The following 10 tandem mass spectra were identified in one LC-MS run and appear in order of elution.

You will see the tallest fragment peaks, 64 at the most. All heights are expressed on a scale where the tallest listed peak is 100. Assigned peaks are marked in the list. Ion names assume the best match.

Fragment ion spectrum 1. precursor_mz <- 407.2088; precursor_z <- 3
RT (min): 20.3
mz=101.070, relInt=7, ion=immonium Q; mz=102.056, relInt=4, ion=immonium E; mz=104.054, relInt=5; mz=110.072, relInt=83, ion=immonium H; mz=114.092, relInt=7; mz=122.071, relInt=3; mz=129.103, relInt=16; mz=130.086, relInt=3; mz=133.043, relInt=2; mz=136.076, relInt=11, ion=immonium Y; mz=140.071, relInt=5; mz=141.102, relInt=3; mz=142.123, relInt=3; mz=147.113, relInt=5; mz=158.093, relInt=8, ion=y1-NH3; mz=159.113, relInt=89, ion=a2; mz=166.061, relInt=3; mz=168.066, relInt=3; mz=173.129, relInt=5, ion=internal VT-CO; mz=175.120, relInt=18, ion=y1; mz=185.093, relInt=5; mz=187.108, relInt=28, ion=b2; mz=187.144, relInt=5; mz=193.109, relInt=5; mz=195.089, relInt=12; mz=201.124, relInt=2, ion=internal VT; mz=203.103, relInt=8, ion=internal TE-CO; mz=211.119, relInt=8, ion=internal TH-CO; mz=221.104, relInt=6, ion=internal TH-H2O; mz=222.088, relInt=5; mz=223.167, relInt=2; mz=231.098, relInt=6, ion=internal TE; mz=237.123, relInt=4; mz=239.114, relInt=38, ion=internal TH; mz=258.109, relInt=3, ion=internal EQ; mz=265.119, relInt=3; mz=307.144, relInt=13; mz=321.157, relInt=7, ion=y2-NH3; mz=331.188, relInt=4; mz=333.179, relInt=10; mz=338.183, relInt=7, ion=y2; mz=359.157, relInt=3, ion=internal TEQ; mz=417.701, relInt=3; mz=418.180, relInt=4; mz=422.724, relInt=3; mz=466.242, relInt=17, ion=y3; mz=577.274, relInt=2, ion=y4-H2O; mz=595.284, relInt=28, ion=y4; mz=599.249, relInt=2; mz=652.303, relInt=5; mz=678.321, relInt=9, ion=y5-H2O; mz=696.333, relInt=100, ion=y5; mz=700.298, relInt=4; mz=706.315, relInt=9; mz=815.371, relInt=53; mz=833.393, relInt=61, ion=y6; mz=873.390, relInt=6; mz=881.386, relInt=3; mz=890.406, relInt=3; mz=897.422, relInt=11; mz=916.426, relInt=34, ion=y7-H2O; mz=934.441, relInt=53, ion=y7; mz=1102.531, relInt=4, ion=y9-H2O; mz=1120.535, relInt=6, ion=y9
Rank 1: VSVTHTEQYR
Posterior probability: 99%

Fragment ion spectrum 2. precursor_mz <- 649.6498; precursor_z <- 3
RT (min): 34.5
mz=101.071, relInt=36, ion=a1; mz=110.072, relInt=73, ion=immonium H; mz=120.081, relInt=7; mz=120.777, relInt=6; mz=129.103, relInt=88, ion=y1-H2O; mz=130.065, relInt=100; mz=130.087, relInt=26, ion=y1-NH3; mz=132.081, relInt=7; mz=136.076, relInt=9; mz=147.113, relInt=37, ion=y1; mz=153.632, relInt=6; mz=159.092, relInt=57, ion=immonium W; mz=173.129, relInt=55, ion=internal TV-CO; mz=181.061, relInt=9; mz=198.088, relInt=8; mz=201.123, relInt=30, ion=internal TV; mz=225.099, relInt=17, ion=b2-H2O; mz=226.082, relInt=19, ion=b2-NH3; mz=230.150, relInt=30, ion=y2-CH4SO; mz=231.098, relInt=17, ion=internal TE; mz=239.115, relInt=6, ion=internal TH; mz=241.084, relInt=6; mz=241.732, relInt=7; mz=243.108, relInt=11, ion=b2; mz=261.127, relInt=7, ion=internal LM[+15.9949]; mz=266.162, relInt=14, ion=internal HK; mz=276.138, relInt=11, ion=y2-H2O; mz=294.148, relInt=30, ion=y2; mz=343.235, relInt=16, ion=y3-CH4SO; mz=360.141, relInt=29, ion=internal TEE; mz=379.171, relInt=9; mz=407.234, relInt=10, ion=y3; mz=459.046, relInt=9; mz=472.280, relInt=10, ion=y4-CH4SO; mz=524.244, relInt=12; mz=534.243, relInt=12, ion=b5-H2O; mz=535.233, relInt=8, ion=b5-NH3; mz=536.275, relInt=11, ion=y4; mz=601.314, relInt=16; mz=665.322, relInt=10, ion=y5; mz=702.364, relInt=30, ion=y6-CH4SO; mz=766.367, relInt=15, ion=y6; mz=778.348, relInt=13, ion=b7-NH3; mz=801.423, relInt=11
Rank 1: QNATHKDWTVTEELM[+15.9949]K
Posterior probability: 90%

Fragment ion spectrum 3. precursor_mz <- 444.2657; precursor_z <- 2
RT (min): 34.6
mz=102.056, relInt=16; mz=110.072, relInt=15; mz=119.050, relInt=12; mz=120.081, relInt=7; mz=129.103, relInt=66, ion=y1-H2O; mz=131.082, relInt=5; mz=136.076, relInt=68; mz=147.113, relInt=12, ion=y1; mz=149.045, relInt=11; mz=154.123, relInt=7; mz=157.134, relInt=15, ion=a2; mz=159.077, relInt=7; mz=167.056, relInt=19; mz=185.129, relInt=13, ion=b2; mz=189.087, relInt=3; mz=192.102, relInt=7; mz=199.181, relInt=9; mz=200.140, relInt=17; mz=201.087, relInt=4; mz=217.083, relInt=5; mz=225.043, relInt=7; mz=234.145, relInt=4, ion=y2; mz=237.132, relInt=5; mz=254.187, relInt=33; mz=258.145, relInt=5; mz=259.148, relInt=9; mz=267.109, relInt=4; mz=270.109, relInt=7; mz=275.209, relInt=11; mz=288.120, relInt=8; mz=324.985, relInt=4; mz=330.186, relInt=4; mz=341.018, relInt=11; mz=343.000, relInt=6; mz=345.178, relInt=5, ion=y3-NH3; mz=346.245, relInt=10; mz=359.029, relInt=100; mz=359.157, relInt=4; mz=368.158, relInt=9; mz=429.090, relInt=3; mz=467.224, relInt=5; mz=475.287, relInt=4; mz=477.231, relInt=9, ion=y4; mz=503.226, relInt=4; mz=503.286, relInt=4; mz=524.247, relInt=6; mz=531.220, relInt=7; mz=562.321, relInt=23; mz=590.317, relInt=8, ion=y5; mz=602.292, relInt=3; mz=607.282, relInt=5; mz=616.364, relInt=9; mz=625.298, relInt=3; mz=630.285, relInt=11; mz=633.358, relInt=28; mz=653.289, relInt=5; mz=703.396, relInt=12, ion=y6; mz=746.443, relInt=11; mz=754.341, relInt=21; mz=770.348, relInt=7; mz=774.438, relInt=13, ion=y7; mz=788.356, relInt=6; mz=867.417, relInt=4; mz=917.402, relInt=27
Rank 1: IALIDQSK
Posterior probability: 90%
Further peaks fit a co-eluting peptide: YTEHVSAEILASEAKK (4+), giving 275.209 is y2; 346.245 is y3; 475.287 is y4; 531.220 is b4; 562.321 is y5; 633.358 is y6; 746.443 is y7; 788.356 is b7; 917.402 is b8

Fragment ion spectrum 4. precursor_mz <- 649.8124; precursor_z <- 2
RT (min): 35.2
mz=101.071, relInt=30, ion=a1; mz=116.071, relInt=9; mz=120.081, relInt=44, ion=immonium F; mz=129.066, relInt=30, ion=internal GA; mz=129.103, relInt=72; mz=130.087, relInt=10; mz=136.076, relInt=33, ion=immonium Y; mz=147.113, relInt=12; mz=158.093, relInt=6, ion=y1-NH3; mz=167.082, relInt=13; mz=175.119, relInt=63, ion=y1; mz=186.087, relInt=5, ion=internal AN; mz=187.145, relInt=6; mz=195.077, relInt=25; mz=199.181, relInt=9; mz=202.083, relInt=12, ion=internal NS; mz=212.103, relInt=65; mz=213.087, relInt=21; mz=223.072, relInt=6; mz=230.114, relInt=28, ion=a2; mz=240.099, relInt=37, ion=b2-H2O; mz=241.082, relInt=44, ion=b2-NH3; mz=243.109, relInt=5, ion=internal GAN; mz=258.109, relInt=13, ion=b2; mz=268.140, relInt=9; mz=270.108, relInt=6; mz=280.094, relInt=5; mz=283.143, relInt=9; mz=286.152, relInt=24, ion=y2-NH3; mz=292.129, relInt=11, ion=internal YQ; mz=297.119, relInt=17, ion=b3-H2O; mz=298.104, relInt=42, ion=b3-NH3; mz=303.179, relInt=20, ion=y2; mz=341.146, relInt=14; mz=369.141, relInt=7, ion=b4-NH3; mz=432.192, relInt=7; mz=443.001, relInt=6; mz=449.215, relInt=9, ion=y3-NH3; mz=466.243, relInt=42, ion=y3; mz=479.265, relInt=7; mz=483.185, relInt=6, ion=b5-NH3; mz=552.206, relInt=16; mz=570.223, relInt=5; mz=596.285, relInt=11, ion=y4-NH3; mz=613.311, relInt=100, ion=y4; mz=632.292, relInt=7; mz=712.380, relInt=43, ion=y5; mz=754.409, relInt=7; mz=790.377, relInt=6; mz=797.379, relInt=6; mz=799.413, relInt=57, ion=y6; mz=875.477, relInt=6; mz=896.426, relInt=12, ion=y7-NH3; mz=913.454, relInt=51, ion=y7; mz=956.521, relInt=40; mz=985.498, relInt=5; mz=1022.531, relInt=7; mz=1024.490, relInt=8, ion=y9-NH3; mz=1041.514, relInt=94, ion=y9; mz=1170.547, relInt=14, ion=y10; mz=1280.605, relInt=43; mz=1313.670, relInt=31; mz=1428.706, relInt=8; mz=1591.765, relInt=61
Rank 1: QEGANSVFYQR
Posterior probability: 99%

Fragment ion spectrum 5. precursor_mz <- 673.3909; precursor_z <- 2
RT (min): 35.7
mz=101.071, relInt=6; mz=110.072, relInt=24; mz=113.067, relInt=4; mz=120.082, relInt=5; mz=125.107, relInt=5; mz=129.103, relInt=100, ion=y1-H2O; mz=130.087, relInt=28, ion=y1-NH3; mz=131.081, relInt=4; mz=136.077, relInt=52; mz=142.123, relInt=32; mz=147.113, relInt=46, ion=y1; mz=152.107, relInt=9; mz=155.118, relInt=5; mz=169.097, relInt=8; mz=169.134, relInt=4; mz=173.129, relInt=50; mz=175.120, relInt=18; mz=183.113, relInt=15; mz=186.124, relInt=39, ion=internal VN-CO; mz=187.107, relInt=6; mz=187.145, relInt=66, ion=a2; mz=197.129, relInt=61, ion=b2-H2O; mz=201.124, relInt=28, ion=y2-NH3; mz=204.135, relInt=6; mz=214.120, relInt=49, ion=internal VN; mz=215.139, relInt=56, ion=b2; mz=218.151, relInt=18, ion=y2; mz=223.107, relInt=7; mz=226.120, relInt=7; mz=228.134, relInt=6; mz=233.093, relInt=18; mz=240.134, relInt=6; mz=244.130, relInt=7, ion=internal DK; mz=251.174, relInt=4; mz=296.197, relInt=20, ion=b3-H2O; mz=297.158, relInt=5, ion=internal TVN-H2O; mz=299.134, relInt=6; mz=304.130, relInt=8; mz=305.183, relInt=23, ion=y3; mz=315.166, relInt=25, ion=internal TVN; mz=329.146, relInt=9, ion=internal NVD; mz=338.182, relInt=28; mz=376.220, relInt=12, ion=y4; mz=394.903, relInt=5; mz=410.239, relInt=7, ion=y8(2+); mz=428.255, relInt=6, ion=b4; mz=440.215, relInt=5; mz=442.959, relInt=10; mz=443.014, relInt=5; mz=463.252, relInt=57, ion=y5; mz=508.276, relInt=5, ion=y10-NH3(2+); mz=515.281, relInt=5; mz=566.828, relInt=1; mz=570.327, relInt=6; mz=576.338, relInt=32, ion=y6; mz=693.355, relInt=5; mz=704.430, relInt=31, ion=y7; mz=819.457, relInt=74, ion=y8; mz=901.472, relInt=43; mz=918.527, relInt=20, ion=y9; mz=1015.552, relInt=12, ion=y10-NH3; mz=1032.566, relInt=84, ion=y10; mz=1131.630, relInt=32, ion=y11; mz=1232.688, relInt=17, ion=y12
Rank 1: LTVNVDKISASAK
Posterior probability: 99%

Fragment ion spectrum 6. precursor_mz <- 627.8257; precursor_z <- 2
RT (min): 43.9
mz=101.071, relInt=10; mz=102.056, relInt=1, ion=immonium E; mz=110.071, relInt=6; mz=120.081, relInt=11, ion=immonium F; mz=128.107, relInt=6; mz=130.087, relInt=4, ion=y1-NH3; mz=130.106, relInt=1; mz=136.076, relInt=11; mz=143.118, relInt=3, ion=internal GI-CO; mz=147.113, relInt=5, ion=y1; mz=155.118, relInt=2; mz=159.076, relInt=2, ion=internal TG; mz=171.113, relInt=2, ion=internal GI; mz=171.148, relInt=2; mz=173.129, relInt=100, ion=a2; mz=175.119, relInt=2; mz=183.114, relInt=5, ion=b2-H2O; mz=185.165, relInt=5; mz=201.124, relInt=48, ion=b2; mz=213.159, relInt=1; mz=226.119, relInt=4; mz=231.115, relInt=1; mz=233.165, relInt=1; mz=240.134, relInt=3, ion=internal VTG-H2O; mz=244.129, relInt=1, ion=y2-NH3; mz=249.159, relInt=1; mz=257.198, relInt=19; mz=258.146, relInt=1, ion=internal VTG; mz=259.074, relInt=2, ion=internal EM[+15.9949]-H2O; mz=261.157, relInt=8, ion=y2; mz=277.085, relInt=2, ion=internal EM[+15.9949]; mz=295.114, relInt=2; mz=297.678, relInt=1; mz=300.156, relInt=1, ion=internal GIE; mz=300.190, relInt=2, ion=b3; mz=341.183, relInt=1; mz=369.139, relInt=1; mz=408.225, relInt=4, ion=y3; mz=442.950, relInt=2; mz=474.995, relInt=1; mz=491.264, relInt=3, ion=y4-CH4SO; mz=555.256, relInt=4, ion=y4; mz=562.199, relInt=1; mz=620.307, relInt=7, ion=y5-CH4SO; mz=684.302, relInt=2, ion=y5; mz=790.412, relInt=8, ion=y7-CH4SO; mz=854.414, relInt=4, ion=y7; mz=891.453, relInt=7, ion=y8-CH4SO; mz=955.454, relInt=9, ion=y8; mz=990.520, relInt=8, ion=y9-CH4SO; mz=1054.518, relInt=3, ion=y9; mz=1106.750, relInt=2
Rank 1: TVVTGIEM[+15.9949]FNK
Posterior probability: 99%

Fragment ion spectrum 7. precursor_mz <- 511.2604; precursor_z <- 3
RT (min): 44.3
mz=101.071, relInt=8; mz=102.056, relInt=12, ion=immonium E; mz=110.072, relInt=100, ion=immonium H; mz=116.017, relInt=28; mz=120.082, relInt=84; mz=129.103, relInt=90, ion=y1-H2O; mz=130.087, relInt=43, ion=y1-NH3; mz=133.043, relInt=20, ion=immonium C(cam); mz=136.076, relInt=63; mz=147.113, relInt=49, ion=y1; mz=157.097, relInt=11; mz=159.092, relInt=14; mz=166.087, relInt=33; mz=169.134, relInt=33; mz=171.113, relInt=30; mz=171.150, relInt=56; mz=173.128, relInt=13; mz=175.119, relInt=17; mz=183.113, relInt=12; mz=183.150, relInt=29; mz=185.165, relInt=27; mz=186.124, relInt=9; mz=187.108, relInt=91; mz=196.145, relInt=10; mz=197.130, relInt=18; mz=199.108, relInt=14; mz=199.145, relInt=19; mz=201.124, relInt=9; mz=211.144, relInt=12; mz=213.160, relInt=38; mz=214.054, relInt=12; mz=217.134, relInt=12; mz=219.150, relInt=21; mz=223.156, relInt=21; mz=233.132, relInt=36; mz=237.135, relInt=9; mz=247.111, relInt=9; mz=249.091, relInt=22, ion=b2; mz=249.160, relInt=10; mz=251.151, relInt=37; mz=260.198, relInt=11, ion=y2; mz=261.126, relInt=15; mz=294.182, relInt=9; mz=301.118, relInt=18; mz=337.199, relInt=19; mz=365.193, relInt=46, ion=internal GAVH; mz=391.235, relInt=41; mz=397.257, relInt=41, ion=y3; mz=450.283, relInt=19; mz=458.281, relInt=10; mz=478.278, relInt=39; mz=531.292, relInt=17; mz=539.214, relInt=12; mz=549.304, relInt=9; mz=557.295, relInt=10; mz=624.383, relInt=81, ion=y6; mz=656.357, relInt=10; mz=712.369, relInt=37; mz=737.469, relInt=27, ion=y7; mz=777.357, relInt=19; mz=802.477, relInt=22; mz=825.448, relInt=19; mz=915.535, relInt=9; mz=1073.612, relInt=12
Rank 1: TM[+15.9949]SEGC[+57.0215]LLGAVHLK
Posterior probability: 90%

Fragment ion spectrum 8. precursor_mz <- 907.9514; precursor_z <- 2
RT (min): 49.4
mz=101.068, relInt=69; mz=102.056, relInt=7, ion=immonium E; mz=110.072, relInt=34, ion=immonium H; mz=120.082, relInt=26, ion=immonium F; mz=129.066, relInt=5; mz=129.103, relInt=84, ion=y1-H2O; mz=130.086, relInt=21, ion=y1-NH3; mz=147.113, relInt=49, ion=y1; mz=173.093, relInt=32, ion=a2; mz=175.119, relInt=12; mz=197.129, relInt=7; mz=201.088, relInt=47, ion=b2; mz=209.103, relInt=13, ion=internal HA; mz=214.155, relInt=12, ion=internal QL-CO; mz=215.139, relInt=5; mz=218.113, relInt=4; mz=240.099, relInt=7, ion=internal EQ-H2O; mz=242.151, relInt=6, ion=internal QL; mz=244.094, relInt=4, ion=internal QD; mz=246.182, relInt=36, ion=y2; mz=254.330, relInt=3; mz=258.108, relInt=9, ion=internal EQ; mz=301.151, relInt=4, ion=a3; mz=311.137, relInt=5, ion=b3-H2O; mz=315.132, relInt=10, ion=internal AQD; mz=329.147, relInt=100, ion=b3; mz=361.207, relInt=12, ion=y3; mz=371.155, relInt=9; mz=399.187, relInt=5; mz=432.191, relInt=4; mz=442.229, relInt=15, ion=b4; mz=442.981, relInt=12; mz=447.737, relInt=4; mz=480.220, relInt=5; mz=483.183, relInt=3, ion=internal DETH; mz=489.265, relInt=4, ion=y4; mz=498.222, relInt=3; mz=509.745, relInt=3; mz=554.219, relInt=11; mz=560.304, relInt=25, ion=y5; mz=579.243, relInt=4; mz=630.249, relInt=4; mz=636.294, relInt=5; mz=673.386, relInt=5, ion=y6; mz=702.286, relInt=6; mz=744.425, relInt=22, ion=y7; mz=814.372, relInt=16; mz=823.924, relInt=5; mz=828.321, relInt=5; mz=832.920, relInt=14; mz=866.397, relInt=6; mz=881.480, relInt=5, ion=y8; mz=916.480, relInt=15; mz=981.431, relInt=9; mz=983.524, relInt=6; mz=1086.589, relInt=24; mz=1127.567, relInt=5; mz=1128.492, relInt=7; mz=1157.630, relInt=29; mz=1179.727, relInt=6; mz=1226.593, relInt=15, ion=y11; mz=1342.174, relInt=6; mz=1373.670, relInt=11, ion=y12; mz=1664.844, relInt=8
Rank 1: AEQLFDETHALAQDVK
Posterior probability: 99%

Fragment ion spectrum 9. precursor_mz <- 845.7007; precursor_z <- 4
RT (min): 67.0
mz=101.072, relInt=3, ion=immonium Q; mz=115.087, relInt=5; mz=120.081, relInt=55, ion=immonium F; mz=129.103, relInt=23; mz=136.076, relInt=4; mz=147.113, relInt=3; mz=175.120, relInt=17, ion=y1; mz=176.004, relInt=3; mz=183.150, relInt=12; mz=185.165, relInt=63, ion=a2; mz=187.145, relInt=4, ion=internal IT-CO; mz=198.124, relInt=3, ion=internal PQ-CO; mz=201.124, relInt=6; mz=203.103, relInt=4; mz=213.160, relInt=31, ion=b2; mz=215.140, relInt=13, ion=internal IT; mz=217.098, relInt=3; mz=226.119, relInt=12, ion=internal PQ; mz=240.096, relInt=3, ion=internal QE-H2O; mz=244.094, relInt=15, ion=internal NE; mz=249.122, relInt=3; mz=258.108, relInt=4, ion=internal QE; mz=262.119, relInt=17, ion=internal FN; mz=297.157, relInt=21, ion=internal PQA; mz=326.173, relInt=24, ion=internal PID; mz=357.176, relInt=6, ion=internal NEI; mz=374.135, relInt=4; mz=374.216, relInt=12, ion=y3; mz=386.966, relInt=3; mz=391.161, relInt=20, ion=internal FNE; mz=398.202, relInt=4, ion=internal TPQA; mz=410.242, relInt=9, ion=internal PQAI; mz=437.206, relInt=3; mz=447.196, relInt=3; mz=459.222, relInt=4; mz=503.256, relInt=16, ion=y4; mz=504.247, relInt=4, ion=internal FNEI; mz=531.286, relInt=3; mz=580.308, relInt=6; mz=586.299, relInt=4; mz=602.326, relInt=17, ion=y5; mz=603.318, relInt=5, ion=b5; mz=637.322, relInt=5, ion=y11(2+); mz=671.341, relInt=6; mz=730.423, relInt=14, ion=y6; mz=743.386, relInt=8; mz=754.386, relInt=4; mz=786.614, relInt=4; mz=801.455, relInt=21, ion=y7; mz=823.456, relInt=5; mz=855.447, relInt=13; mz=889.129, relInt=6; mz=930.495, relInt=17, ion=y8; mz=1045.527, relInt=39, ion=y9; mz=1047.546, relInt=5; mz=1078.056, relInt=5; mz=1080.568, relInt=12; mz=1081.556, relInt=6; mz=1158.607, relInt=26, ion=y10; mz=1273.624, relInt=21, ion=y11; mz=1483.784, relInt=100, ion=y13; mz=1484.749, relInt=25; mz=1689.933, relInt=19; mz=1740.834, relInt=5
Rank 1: IVFNEITPQAIKDAVQEPIDIDEAKVEAQR
Posterior probability: 90%

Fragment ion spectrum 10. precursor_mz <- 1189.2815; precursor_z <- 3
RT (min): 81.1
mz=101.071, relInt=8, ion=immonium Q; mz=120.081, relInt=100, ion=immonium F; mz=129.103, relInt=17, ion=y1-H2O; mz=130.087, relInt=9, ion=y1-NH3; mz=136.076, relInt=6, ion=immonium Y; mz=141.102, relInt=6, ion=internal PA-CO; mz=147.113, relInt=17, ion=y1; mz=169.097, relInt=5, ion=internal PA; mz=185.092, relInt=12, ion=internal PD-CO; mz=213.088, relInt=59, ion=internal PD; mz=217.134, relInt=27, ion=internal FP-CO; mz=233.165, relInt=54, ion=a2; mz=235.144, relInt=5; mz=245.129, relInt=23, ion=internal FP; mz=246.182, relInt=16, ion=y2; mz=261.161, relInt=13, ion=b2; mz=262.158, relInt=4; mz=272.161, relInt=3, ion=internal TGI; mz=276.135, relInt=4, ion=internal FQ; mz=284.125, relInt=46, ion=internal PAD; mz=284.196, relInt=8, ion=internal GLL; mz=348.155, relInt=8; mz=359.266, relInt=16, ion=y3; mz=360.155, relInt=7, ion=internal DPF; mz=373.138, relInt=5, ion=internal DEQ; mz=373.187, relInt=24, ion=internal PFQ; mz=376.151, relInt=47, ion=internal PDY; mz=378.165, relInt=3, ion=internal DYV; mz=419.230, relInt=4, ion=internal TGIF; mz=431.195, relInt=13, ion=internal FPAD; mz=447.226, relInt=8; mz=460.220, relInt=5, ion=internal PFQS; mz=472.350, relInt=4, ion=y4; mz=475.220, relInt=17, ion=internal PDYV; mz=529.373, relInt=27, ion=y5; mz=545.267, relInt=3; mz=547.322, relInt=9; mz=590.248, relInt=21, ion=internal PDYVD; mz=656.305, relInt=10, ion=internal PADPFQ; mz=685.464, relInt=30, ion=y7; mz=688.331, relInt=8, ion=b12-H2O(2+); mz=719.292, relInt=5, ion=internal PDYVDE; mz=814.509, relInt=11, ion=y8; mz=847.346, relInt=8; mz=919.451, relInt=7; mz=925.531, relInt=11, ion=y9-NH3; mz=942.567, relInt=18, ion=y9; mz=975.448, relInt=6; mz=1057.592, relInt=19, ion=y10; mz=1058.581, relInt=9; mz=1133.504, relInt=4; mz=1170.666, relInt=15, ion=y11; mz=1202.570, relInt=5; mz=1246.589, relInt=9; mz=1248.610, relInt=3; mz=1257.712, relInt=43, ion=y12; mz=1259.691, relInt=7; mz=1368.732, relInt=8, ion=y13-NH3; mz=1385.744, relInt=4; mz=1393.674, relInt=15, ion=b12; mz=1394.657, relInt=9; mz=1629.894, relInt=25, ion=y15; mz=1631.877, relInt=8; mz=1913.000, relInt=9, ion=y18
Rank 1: FLPDYVDEQKTGIFPADPFQSLDQEGVGLLVK
Posterior probability: 99%

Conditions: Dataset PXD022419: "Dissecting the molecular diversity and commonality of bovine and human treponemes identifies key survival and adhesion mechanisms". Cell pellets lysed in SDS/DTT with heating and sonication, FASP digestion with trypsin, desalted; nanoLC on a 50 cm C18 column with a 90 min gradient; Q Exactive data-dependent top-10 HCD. Sample conditions: material: cell pellet. Peptides were produced with trypsin as the protease. Acquisition was done on Q Exactive.